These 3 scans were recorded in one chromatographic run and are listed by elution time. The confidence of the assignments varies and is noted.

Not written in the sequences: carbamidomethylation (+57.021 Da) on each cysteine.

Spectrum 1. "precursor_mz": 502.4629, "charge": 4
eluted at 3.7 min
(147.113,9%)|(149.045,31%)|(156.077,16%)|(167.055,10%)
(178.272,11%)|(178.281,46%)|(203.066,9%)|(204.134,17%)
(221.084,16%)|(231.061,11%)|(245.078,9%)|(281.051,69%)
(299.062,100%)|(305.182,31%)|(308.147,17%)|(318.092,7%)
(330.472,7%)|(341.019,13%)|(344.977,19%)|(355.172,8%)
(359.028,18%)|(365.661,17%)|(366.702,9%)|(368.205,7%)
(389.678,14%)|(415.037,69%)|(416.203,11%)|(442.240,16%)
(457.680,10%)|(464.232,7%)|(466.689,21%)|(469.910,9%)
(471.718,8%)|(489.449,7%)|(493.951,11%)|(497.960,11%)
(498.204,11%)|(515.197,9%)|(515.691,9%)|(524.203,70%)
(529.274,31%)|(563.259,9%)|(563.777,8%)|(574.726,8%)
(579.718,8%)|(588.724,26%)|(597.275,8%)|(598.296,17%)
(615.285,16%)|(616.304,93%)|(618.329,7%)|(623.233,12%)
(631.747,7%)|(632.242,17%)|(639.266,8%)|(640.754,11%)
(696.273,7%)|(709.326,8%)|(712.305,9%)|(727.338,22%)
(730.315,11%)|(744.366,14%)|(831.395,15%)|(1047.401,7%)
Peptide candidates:
* [Carbamyl]-GRKDDDSDDESQSSHTGK	0.85
Mods: carbamylation on the N-terminus | Bond coverage: 12 of 17 | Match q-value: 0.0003 | Protein: E3 UFM1-protein ligase 1 (UFL1, O94874) | Position in protein: 452-469 | Species: Homo sapiens | Order not shown by the fragments: G1-D5, S7-D8
Fragment annotation:
mz,ion
616.304,y6+
524.203,b9++
529.274,y5+
305.182,y3+
588.724,b10++
727.338,y7-NH3+
466.689,b8++
204.134,y2+
308.147,b5++
598.296,y6-H2O+
365.661,b6++
632.242,b11++
615.285,b5+
442.240,y4+
831.395,y8+
744.366,y7+
623.233,b11-H2O++
231.061,internal-DD
416.203,y8++
497.960,precursor-H2O++++
730.315,b6+
498.204,precursor-NH3++++
457.680,b8-H2O++
245.078,internal-DE
147.113,y1+
203.066,internal-DS
515.691,b9-NH3++
515.197,b9-H2O++
712.305,b6-H2O+
579.718,b10-H2O++
471.718,y9-H2O++
639.266,y12++
597.275,b5-H2O+
696.273,b12++
368.205,b3-NH3+
318.092,internal-DDS
1047.401,b9+

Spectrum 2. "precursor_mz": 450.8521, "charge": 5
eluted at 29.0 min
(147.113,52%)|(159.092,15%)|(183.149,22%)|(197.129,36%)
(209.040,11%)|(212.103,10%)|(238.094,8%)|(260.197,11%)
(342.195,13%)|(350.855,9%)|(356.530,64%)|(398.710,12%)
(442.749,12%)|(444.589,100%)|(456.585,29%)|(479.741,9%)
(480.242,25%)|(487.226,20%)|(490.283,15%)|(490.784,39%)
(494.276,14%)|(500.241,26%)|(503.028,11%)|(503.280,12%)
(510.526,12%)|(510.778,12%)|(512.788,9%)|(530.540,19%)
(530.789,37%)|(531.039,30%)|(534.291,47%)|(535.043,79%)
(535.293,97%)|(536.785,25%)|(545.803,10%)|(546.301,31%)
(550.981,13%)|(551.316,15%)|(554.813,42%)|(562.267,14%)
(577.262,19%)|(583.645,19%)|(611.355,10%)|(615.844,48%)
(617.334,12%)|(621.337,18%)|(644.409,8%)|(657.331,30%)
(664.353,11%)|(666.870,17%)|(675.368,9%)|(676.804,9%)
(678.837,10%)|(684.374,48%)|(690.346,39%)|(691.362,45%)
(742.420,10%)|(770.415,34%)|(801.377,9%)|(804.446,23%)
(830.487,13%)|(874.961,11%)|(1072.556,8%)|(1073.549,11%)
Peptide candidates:
* IQRSN[Deamidated]GLIHSANVRTVNLEK	0.75
Fragment annotation:
mz,ion
147.113,y1+
684.374,y12++
615.844,y11++
770.415,b7+
657.331,b6+
456.585,y12+++
487.226,internal-QRSN[Deamidated]
621.337,b17+++
551.316,y15+++ isotope
494.276,y13+++
550.981,y15+++
510.778,b9++
503.280,y4+
874.961,y16-NH3++
742.420,a7+
675.368,y12-H2O++

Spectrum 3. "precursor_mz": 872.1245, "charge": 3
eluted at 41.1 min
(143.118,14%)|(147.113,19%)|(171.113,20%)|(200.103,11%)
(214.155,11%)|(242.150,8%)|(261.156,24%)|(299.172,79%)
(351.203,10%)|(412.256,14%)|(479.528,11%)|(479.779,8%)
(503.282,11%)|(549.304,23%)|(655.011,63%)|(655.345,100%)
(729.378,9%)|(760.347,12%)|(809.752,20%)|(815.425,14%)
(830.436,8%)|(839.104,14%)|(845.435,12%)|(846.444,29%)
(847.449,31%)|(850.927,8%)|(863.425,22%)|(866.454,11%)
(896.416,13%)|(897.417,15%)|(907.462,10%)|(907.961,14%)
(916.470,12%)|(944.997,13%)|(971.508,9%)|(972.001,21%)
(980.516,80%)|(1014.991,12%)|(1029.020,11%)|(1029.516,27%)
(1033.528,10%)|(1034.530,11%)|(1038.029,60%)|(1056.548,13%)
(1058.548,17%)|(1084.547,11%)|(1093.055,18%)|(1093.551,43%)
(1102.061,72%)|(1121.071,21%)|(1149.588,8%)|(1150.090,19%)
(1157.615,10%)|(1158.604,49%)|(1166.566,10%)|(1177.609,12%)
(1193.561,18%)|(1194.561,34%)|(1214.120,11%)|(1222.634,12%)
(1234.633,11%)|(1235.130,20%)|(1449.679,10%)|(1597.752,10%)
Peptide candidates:
* VAQIQN[Deamidated]AGLGEFRIRDLNDEINK	0.99
Mods: deamidation on N6 | Bond coverage: 12 of 22 | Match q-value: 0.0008 | Order not shown by the fragments: G8-D16, L17-D19
Fragment annotation:
mz,ion
655.345,b6+
980.516,y17++
299.172,b3+
1102.061,y19++
1038.029,y18++
1158.604,y20++
1093.551,y19-NH3++
1029.516,y18-NH3++
261.156,y2+
1121.071,b20++
972.001,y17-NH3++
171.113,b2+
1235.130,b22++ isotope
1150.090,y20-NH3++
147.113,y1+
1093.055,y19-H2O++
839.104,y22+++
815.425,y21+++
143.118,a2+
412.256,b4+
944.997,y16++
1056.548,b19++
845.435,y7+
1177.609,b21++
1222.634,y21++
1234.633,b22++
200.103,internal-AQ
1214.120,y21-NH3++
866.454,precursor-NH3+++
503.282,y4+
1029.020,y18-H2O++
214.155,internal-QI-CO
971.508,y17-H2O++
242.150,internal-QI
1149.588,y20-H2O++

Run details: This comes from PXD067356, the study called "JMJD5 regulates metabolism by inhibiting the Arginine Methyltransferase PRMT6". The study's record names Homo sapiens and Mus musculus. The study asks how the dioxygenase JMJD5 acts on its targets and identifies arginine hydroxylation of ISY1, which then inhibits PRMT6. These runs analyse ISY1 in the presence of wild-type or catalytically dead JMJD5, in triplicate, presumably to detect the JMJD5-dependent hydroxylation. Digestion of the proteins employed trypsin. The fragmentation method was HCD, and the measurements were made on Orbitrap Fusion Lumos.